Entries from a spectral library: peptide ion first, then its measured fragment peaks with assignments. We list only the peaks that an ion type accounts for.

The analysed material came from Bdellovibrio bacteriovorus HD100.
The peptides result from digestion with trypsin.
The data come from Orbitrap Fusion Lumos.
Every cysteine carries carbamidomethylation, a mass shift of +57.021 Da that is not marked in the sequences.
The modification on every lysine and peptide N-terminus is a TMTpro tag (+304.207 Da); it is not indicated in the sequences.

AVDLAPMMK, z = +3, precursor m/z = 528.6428
305.2152 <11.9%> = cleaved tag
376.2513 <70.3%> = b1
405.7301 <13.8%> = y4++
451.3192 <49.2%> = y1
582.3593 <63.5%> = y2
590.3456 <100.0%> = b3
703.4354 <95.5%> = b4
713.3999 <32.2%> = y3
774.4673 <44.6%> = b5
810.4527 <23.8%> = y4
Match confidence: 99%